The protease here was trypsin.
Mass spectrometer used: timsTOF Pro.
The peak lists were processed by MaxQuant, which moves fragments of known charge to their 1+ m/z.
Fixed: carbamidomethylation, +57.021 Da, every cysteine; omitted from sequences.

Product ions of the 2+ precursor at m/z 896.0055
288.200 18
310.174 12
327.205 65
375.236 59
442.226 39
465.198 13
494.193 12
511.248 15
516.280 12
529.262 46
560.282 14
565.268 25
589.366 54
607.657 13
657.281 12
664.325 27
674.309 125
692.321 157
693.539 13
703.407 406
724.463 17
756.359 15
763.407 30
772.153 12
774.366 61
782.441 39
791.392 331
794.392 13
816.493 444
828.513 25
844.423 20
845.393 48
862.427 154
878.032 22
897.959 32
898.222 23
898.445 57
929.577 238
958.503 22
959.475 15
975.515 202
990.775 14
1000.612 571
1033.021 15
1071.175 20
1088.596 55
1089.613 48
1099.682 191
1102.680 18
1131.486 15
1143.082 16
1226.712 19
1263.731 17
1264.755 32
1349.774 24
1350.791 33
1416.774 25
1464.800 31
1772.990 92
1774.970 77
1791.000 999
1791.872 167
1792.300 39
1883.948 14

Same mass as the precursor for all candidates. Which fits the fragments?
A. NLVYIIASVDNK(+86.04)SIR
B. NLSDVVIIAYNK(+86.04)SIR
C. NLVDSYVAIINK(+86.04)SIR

Final answer: C, NLVDSYVAIINK(+86.04)SIR.

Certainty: strong
Fragment assignments:
288.200 → y2+
375.236 → y3+
589.366 → y4+
703.407 → y5+
816.493 → y6+
929.577 → y7+
1000.612 → y8+
1099.682 → y9+
1349.774 → y11+
1464.800 → y12+
782.441 → y13++
327.205 → b3+
442.226 → b4+
529.262 → b5+
692.321 → b6+
791.392 → b7+
862.427 → b8+
975.515 → b9+
1088.596 → b10+
1416.774 → b12+
310.174 → b3-NH3+
511.248 → b5-H2O+
674.309 → b6-H2O+
774.366 → b7-NH3+
844.423 → b8-H2O+
845.393 → b8-NH3+
664.325 → a6+
1791.000 → precursor+
465.198 → int VDSY